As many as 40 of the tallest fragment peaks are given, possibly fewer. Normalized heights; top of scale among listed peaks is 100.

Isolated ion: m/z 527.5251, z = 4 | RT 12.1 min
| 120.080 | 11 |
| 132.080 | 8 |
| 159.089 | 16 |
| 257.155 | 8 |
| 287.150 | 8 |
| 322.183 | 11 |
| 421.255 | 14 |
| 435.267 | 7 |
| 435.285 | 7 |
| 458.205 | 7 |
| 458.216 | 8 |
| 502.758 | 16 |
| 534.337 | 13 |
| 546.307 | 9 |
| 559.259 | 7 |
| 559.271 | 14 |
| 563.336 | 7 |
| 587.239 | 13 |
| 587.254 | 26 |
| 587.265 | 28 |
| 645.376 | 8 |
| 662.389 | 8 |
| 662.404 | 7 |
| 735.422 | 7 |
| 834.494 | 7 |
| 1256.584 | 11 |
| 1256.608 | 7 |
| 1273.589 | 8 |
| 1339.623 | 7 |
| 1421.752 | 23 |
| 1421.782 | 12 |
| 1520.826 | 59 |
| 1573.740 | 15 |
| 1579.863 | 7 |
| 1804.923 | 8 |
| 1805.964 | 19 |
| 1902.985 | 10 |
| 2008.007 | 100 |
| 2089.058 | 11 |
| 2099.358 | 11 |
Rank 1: WDRETRSARDTAQIFRV
Reliability: 0.90
Modifications: none
Elemental formula: C90H143N31O28
Monoisotopic mass: 2106.0719 Da
Precursor error: -0.3 ppm
Protein's organism: Homo sapiens
Observed mass: 2106.071 Da
Residues the ladder does not order: W1-D2, T5-D10, T11-A12, F15-V17
Fragment assignments:
y(3)	421.255
y(4)	534.337
y(5)	662.404
y(13)	1520.826
y(15)	1805.964
b(3)	458.216
b(4)	587.254
b(10)	1273.589
b(13)	1573.740
y(2)-NH3	257.155
y(5)-NH3	645.376
y(16)-H2O	1902.985
b(10)-NH3	1256.584
a(4)	559.259
imm. F	120.080
imm. W	159.089

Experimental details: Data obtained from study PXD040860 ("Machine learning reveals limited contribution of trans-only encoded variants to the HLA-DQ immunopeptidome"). Species sampled: Homo sapiens. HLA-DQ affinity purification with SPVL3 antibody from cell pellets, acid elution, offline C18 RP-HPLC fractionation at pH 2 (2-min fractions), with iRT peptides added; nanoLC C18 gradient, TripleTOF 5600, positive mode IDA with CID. Recorded for this sample: run type: fraction series; strain: IHW09060; material: HLA-homozygous B lymphoblastoid cells; medium: RPMI with 15% fetal bovine serum and sodium pyruvate; extract: HLA-DQ-bound peptides (SPVL3 antibody affinity eluate); fraction: RP-HPLC fraction 21. Protease treatment was omitted before the peptides were measured. The instrument in this experiment was TripleTOF 5600.